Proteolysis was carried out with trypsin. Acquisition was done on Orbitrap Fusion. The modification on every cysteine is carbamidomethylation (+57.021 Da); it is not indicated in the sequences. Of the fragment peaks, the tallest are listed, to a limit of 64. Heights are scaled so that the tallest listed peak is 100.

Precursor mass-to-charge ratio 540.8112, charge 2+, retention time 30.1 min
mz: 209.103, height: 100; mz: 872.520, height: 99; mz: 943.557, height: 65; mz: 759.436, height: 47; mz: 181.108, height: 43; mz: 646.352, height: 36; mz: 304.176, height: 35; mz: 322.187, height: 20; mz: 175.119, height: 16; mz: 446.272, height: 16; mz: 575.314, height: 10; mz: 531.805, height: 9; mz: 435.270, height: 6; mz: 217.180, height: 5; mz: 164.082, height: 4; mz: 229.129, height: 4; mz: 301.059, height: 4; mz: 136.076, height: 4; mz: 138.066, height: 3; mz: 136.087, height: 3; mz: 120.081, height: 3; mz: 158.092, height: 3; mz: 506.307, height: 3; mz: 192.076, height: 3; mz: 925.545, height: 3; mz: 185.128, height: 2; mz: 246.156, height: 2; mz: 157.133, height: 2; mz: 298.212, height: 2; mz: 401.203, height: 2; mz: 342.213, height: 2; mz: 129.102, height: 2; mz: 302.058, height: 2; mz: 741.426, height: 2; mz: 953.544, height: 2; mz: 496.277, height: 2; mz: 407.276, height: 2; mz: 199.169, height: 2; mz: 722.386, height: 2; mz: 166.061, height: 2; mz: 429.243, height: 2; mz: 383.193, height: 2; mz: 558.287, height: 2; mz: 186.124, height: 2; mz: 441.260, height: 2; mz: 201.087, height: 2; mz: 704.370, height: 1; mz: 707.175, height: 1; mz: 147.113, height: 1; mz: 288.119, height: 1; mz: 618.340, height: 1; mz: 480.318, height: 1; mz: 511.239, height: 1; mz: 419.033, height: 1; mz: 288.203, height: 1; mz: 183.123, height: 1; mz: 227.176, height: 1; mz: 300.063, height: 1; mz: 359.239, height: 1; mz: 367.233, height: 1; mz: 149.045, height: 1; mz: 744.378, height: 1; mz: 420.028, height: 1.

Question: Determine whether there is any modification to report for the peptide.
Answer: Modifications to report: none.

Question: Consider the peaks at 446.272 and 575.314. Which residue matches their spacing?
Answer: That is a gap of 129.042, so it matches glutamate (E) (residue mass 129.043).

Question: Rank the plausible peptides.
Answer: HALLAESLAR 99%

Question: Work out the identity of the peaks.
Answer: 209.103 -> b2; 872.520 -> y8; 943.557 -> y9; 759.436 -> y7; 181.108 -> a2; 646.352 -> y6; 304.176 -> b3-H2O; 322.187 -> b3; 175.119 -> y1; 446.272 -> y4; 575.314 -> y5; 531.805 -> parent-H2O^2; 435.270 -> b4; 229.129 -> y2-NH3; 158.092 -> y1-NH3; 506.307 -> b5; 925.545 -> y9-H2O; 185.128 -> internal-AL; 246.156 -> y2; 157.133 -> internal-AL-CO; 298.212 -> internal-ALL; 401.203 -> internal-LAES; 342.213 -> y3-NH3; 741.426 -> y7-H2O; 407.276 -> a4; 722.386 -> b7; 429.243 -> y4-NH3; 558.287 -> y5-NH3; 201.087 -> internal-AE; 704.370 -> b7-H2O; 288.119 -> internal-AES; 227.176 -> internal-LL; 359.239 -> y3

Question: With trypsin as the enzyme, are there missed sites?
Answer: No, none.